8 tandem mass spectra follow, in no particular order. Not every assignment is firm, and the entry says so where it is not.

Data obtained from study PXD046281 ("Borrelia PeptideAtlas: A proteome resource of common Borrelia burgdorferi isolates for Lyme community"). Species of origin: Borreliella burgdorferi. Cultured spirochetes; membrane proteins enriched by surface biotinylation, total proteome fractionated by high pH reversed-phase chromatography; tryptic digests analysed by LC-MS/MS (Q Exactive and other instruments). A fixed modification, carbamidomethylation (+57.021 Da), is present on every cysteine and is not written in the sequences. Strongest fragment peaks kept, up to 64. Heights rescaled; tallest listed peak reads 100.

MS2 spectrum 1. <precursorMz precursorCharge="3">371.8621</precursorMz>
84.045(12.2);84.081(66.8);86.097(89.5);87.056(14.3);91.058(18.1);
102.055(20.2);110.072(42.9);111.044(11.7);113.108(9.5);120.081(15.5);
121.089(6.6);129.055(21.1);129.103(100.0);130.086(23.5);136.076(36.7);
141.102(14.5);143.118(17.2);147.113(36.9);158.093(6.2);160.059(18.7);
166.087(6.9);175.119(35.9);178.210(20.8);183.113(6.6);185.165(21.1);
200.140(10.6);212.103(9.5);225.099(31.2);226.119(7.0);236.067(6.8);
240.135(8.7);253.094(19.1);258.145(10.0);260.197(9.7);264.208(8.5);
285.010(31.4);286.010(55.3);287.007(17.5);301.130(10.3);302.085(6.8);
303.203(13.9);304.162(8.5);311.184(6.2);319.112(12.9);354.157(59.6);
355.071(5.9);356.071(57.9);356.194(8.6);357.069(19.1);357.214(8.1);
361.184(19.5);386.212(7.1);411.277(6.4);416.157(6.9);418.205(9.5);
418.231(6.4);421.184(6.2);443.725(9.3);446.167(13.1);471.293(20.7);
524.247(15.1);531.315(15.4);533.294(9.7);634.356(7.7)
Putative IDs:
  NLN[Deamidated]HYPNLK 75%
  N[Deamidated]LNHYPNLK 20%
These differ only in where the modification sits.
Assignments, assuming the first:
84.045(12.2) "none";84.081(66.8) "imm K-NH3";86.097(89.5) "imm L/I";87.056(14.3) "a1";91.058(18.1) "none";
102.055(20.2) "none";110.072(42.9) "imm H";111.044(11.7) "none";113.108(9.5) "none";120.081(15.5) "none";
121.089(6.6) "none";129.055(21.1) "none";129.103(100.0) "y1-H2O";130.086(23.5) "y1-NH3";136.076(36.7) "imm Y";
141.102(14.5) "none";143.118(17.2) "none";147.113(36.9) "y1";158.093(6.2) "none";160.059(18.7) "none";
166.087(6.9) "none";175.119(35.9) "none";178.210(20.8) "none";183.113(6.6) "none";185.165(21.1) "none";
200.140(10.6) "a2";212.103(9.5) "none";225.099(31.2) "none";226.119(7.0) "none";236.067(6.8) "none";
240.135(8.7) "none";253.094(19.1) "none";258.145(10.0) "none";260.197(9.7) "y2";264.208(8.5) "none";
285.010(31.4) "none";286.010(55.3) "none";287.007(17.5) "none";301.130(10.3) "none";302.085(6.8) "none";
303.203(13.9) "none";304.162(8.5) "none";311.184(6.2) "none";319.112(12.9) "none";354.157(59.6) "none";
355.071(5.9) "none";356.071(57.9) "none";356.194(8.6) "none";357.069(19.1) "none";357.214(8.1) "y3-NH3";
361.184(19.5) "none";386.212(7.1) "y6 2+";411.277(6.4) "none";416.157(6.9) "int(N[Deamidated]HY)";418.205(9.5) "none";
418.231(6.4) "none";421.184(6.2) "none";443.725(9.3) "y7 2+";446.167(13.1) "none";471.293(20.7) "y4";
524.247(15.1) "none";531.315(15.4) "none";533.294(9.7) "none";634.356(7.7) "y5"

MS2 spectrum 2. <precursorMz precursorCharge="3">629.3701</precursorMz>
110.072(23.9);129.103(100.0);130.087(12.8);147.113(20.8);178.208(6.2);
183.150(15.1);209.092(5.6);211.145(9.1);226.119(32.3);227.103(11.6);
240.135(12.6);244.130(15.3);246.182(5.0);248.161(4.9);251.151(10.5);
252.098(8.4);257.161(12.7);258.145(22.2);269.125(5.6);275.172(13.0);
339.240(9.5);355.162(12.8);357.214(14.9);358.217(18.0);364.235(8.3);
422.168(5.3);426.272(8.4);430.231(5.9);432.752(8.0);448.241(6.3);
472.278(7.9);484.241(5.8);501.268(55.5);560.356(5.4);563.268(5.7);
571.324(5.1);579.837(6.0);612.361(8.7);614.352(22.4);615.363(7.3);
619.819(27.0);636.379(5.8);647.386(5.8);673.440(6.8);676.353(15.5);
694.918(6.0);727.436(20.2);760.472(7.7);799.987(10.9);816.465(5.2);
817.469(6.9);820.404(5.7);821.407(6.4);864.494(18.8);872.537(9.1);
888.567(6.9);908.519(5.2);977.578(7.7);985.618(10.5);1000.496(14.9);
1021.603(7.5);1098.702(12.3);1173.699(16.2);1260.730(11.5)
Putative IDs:
  [Acetyl]-DKPLKSPVIHLLPEQK as its M+2 isotope 99%
Assignments:
110.072(23.9) "imm H";129.103(100.0) "y1-H2O";130.087(12.8) "y1-NH3";147.113(20.8) "y1";178.208(6.2) "none";
183.150(15.1) "none";209.092(5.6) "none";211.145(9.1) "none";226.119(32.3) "none";227.103(11.6) "none";
240.135(12.6) "none";244.130(15.3) "none";246.182(5.0) "none";248.161(4.9) "none";251.151(10.5) "none";
252.098(8.4) "none";257.161(12.7) "y2-H2O";258.145(22.2) "a2";269.125(5.6) "none";275.172(13.0) "y2";
339.240(9.5) "int(KPL)";355.162(12.8) "int(PEQ)";357.214(14.9) "none";358.217(18.0) "none";364.235(8.3) "int(IHL)";
422.168(5.3) "none";426.272(8.4) "int(PLKS)";430.231(5.9) "none";432.752(8.0) "y7 2+";448.241(6.3) "none";
472.278(7.9) "none";484.241(5.8) "y4-NH3";501.268(55.5) "y4";560.356(5.4) "int(PVIHL)";563.268(5.7) "none";
571.324(5.1) "none";579.837(6.0) "none";612.361(8.7) "none";614.352(22.4) "y5";615.363(7.3) "y5 isotope";
619.819(27.0) "none";636.379(5.8) "none";647.386(5.8) "none";673.440(6.8) "int(PVIHLL)";676.353(15.5) "none";
694.918(6.0) "y12 2+";727.436(20.2) "y6";760.472(7.7) "none";799.987(10.9) "y14 2+";816.465(5.2) "none";
817.469(6.9) "none";820.404(5.7) "none";821.407(6.4) "none";864.494(18.8) "y7";872.537(9.1) "none";
888.567(6.9) "none";908.519(5.2) "none";977.578(7.7) "y8";985.618(10.5) "none";1000.496(14.9) "none";
1021.603(7.5) "none";1098.702(12.3) "none";1173.699(16.2) "y10";1260.730(11.5) "y11"

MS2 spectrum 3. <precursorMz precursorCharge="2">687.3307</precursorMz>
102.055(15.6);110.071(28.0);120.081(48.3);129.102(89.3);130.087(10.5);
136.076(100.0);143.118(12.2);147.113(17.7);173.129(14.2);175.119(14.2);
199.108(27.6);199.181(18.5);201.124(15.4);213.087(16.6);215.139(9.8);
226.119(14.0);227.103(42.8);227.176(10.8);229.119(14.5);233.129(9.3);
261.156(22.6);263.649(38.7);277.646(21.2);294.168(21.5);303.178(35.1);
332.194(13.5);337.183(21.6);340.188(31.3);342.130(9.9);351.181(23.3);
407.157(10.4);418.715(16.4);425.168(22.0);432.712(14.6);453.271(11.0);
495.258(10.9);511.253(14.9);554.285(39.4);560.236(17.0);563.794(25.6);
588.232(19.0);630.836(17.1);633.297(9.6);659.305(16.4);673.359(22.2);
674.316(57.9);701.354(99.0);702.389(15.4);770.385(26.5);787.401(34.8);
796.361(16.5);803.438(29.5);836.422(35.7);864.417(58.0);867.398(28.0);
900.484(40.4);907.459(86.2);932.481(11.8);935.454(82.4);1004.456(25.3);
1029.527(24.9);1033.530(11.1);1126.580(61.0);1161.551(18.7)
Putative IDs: none found

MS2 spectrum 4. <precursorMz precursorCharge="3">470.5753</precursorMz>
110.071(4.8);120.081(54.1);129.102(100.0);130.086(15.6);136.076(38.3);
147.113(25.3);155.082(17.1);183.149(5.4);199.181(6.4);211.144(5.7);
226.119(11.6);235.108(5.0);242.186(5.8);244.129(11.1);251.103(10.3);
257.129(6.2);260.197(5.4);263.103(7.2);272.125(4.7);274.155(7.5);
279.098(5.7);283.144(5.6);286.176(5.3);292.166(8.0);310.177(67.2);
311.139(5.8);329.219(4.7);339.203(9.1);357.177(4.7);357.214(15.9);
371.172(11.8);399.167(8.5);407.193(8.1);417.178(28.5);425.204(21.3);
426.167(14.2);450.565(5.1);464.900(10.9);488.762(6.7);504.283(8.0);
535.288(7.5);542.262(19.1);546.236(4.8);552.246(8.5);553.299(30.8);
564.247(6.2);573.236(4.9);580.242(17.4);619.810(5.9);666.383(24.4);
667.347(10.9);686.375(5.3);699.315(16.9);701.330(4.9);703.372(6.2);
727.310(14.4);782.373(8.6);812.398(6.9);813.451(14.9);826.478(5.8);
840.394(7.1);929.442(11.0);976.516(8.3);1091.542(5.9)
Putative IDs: no peptide assigned

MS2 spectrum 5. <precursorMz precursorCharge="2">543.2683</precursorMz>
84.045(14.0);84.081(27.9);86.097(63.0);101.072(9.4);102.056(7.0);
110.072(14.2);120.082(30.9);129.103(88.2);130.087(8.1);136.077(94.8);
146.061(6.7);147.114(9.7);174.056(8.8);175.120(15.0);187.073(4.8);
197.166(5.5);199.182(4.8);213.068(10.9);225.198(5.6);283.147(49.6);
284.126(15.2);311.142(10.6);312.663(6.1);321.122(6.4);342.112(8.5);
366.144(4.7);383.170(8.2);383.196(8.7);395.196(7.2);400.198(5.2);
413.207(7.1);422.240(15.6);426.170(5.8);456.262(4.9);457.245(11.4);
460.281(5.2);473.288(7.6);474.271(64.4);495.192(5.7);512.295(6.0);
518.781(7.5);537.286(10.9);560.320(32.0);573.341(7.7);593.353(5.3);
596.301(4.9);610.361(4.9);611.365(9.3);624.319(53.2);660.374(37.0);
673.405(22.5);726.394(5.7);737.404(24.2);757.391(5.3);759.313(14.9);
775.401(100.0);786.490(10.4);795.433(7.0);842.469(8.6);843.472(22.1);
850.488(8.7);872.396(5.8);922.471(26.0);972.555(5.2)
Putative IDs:
  YFN[Deamidated]DIERK 99%
Assignments:
84.045(14.0) "imm E-H2O";84.081(27.9) "imm K-NH3";86.097(63.0) "imm L/I";101.072(9.4) "none";102.056(7.0) "imm E";
110.072(14.2) "none";120.082(30.9) "imm F";129.103(88.2) "y1-H2O";130.087(8.1) "y1-NH3";136.077(94.8) "imm Y";
146.061(6.7) "none";147.114(9.7) "y1";174.056(8.8) "none";175.120(15.0) "none";187.073(4.8) "none";
197.166(5.5) "none";199.182(4.8) "none";213.068(10.9) "none";225.198(5.6) "none";283.147(49.6) "a2";
284.126(15.2) "none";311.142(10.6) "b2";312.663(6.1) "none";321.122(6.4) "none";342.112(8.5) "none";
366.144(4.7) "none";383.170(8.2) "none";383.196(8.7) "none";395.196(7.2) "none";400.198(5.2) "none";
413.207(7.1) "none";422.240(15.6) "none";426.170(5.8) "b3";456.262(4.9) "none";457.245(11.4) "none";
460.281(5.2) "none";473.288(7.6) "none";474.271(64.4) "none";495.192(5.7) "none";512.295(6.0) "none";
518.781(7.5) "none";537.286(10.9) "none";560.320(32.0) "none";573.341(7.7) "none";593.353(5.3) "none";
596.301(4.9) "none";610.361(4.9) "none";611.365(9.3) "none";624.319(53.2) "none";660.374(37.0) "y5";
673.405(22.5) "none";726.394(5.7) "none";737.404(24.2) "none";757.391(5.3) "y6-H2O";759.313(14.9) "none";
775.401(100.0) "y6";786.490(10.4) "none";795.433(7.0) "none";842.469(8.6) "none";843.472(22.1) "none";
850.488(8.7) "none";872.396(5.8) "none";922.471(26.0) "y7";972.555(5.2) "none"

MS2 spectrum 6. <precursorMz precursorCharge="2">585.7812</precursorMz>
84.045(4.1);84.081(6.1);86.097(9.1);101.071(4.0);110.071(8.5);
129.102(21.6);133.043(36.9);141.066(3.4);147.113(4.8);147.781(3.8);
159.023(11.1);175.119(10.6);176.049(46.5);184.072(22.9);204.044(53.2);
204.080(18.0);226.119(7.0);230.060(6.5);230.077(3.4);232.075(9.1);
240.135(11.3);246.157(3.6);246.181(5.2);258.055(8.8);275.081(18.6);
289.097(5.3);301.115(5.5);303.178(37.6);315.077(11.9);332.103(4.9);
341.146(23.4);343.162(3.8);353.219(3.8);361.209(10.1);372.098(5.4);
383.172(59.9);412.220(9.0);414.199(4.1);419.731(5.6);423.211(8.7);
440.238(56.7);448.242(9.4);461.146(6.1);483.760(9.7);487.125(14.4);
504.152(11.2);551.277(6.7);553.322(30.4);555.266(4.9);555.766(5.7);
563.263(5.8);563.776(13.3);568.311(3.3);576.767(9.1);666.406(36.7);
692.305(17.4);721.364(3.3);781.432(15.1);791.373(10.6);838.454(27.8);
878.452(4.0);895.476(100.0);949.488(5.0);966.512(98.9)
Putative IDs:
  [Acetyl]-CAGGDLIHGAR as its M+2 isotope 99%
Assignments:
84.045(4.1) "none";84.081(6.1) "none";86.097(9.1) "imm L/I";101.071(4.0) "none";110.071(8.5) "imm H";
129.102(21.6) "none";133.043(36.9) "imm C(cam)";141.066(3.4) "none";147.113(4.8) "none";147.781(3.8) "none";
159.023(11.1) "none";175.119(10.6) "y1";176.049(46.5) "none";184.072(22.9) "none";204.044(53.2) "none";
204.080(18.0) "none";226.119(7.0) "none";230.060(6.5) "none";230.077(3.4) "int(GGD)";232.075(9.1) "none";
240.135(11.3) "none";246.157(3.6) "y2";246.181(5.2) "none";258.055(8.8) "none";275.081(18.6) "none";
289.097(5.3) "none";301.115(5.5) "int(AGGD)";303.178(37.6) "y3";315.077(11.9) "none";332.103(4.9) "none";
341.146(23.4) "none";343.162(3.8) "int(GGDL)";353.219(3.8) "none";361.209(10.1) "none";372.098(5.4) "none";
383.172(59.9) "none";412.220(9.0) "none";414.199(4.1) "none";419.731(5.6) "y8 2+";423.211(8.7) "y4-NH3";
440.238(56.7) "y4";448.242(9.4) "y9 2+";461.146(6.1) "none";483.760(9.7) "y10 2+";487.125(14.4) "none";
504.152(11.2) "none";551.277(6.7) "none";553.322(30.4) "y5";555.266(4.9) "none";555.766(5.7) "none";
563.263(5.8) "none";563.776(13.3) "none";568.311(3.3) "none";576.767(9.1) "none";666.406(36.7) "y6";
692.305(17.4) "none";721.364(3.3) "none";781.432(15.1) "y7";791.373(10.6) "none";838.454(27.8) "y8";
878.452(4.0) "y9-NH3";895.476(100.0) "y9";949.488(5.0) "y10-NH3";966.512(98.9) "y10"

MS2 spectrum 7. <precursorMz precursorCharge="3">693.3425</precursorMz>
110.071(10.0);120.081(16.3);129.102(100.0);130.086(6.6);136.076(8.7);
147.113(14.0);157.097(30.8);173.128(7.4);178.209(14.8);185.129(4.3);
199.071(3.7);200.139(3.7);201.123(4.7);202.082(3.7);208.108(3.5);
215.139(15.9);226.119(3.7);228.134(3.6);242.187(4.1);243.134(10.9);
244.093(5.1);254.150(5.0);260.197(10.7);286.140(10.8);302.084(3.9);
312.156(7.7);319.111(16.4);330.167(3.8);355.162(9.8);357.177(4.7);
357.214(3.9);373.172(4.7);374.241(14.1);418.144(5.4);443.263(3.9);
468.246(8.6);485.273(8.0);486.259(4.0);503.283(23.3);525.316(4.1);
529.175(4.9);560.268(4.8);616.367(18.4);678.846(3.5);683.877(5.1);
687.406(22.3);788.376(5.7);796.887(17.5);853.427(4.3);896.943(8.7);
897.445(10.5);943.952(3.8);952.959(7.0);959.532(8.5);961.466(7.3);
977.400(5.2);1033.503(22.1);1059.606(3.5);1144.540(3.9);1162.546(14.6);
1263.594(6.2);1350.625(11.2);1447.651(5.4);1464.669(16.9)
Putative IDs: unknown

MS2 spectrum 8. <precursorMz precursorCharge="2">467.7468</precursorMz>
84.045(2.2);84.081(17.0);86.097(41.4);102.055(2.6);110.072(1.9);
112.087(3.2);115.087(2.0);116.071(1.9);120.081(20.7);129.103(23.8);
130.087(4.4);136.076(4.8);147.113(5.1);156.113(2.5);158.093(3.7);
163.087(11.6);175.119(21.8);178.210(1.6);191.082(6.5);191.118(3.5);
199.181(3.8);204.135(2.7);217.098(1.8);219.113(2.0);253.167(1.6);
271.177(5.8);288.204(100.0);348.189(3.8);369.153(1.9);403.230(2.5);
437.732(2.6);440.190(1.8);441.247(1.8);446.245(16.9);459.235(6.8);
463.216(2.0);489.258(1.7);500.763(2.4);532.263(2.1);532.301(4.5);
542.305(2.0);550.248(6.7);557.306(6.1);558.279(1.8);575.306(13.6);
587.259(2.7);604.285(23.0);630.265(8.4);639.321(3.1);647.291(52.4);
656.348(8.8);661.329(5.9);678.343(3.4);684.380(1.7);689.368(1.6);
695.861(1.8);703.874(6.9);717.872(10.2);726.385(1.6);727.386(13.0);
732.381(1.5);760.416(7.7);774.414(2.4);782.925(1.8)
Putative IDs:
  RLM[Oxidation]N[Deamidated]DIR 90%
Assignments:
84.045(2.2) "none";84.081(17.0) "none";86.097(41.4) "imm L/I";102.055(2.6) "none";110.072(1.9) "none";
112.087(3.2) "imm R-NH3";115.087(2.0) "none";116.071(1.9) "none";120.081(20.7) "none";129.103(23.8) "none";
130.087(4.4) "none";136.076(4.8) "none";147.113(5.1) "none";156.113(2.5) "none";158.093(3.7) "y1-NH3";
163.087(11.6) "none";175.119(21.8) "y1";178.210(1.6) "none";191.082(6.5) "none";191.118(3.5) "none";
199.181(3.8) "none";204.135(2.7) "none";217.098(1.8) "none";219.113(2.0) "none";253.167(1.6) "b2-NH3";
271.177(5.8) "y2-NH3";288.204(100.0) "y2";348.189(3.8) "none";369.153(1.9) "none";403.230(2.5) "y3";
437.732(2.6) "none";440.190(1.8) "none";441.247(1.8) "none";446.245(16.9) "none";459.235(6.8) "parent-NH3 2+";
463.216(2.0) "none";489.258(1.7) "none";500.763(2.4) "none";532.263(2.1) "none";532.301(4.5) "none";
542.305(2.0) "none";550.248(6.7) "none";557.306(6.1) "none";558.279(1.8) "none";575.306(13.6) "none";
587.259(2.7) "none";604.285(23.0) "none";630.265(8.4) "none";639.321(3.1) "none";647.291(52.4) "none";
656.348(8.8) "none";661.329(5.9) "none";678.343(3.4) "none";684.380(1.7) "none";689.368(1.6) "none";
695.861(1.8) "none";703.874(6.9) "none";717.872(10.2) "none";726.385(1.6) "none";727.386(13.0) "none";
732.381(1.5) "none";760.416(7.7) "none";774.414(2.4) "none";782.925(1.8) "none"